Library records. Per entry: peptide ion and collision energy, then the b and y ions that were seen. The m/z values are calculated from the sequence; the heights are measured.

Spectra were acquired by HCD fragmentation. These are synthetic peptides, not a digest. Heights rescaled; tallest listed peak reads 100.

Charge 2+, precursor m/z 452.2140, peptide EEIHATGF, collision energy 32
166.086	100	y1+
223.108	38	y2+
259.092	5	b2+
509.235	6	b4+
532.251	4	y5+
580.273	5	b5+
681.320	3	b6+
738.342	3	b7+

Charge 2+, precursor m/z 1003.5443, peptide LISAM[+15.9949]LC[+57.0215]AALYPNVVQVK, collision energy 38
147.113	16	y1+
227.175	36	b2+
246.181	24	y2+
314.207	19	b3+
374.240	34	y3+
385.245	11	b4+
473.308	51	y4+
532.280	18	b5+
572.377	13	y5+
645.364	2	b6+
686.420	7	y6+
783.472	100	y7+
946.536	24	y8+
1059.620	9	y9+
1130.657	6	y10+
1201.694	6	y11+
1361.725	2	y12+

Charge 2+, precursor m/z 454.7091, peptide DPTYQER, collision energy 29
175.119	24	y1+
213.087	20	b2+
304.162	19	y2+
314.135	12	b3+
397.196	43	y6++
432.220	50	y3+
595.283	100	y4+
696.331	92	y5+

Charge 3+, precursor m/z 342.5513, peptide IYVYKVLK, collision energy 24
147.113	14	y1+
260.197	10	y2+
277.155	8	b2+
325.715	7	y5++
359.265	12	y3+
375.250	40	y6++
376.223	2	b3+
456.781	100	y7++
487.360	19	y4+
650.424	99	y5+
749.492	18	y6+
766.450	6	b6+

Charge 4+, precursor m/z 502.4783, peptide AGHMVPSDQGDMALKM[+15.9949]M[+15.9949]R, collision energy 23
175.119	1	y1+
266.125	6	b3+
297.147	19	b6++
340.663	10	b7++
355.688	1	y5++
391.207	8	y6++
397.165	16	b4+
398.176	16	b8++
404.856	5	y10+++
443.198	6	y11+++
456.727	15	y7++
462.206	7	b9++
496.234	88	b5+
504.560	39	y13+++
514.240	12	y8++
542.751	100	y9++
581.263	1	y15+++
593.286	1	b6+
597.285	4	y4+
606.780	42	y10++
664.294	41	y11++
680.318	10	b7+
707.810	22	y12++
710.369	1	y5+
756.336	7	y13++
795.345	9	b8+

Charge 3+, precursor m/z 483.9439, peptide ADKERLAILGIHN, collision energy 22
392.719	33	b7++
449.261	100	b8++
505.803	67	b9++
553.309	67	y5+
568.333	33	y10++
590.856	33	b11++
632.380	33	y11++

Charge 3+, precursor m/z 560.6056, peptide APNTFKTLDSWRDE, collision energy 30
148.060	8	y1+
169.097	22	b2+
283.140	3	b3+
346.654	7	y5++
384.188	3	b4+
404.167	2	y6++
419.188	10	y3+
494.759	3	b9++
531.256	75	b5+
575.280	17	y9++
605.268	19	y4+
648.815	24	y10++
659.351	3	b6+
692.300	49	y5+
699.338	39	y11++
756.360	100	y12++
760.399	3	b7+
804.886	20	y13++
807.327	61	y6+
920.411	19	y7+
1021.458	25	y8+
1149.553	8	y9+
1296.622	2	y10+

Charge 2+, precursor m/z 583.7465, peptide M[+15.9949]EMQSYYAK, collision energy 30
147.113	35	y1+
218.150	38	y2+
277.085	53	b2+
381.213	34	y3+
408.126	35	b3+
445.707	6	y7++
536.184	8	b4+
544.277	24	y4+
623.216	3	b5+
631.309	57	y5+
759.367	61	y6+
890.408	100	y7+
1019.450	25	y8+

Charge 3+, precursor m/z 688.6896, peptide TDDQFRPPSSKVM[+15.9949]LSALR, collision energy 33
175.119	100	y1+
217.082	83	b2+
332.109	33	b3+
359.240	17	y3+
430.698	12	b7++
446.272	92	y4+
460.167	17	b4+
467.281	12	y8++
559.356	100	y5+
651.366	46	y12++
679.839	62	b12++
706.392	79	y6+
729.417	21	y13++
763.337	71	b6+
802.951	42	y14++
805.460	54	y7+
860.390	8	b7+
866.980	25	y15++
924.493	42	y16++
982.007	25	y17++
1131.506	29	b10+
1259.601	25	b11+
1301.725	12	y12+

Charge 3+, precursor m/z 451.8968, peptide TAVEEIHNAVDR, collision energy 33
173.092	80	b2+
175.119	48	y1+
272.160	5	b3+
290.146	9	y2+
356.180	77	y6++
389.214	12	y3+
401.203	2	b4+
412.722	32	y7++
460.251	30	y4+
477.244	23	y8++
541.765	53	y9++
574.294	92	y5+
591.299	60	y10++
626.818	16	y11++
711.353	100	y6+
824.437	30	y7+
953.480	25	y8+
1064.537	2	b10+
1082.522	16	y9+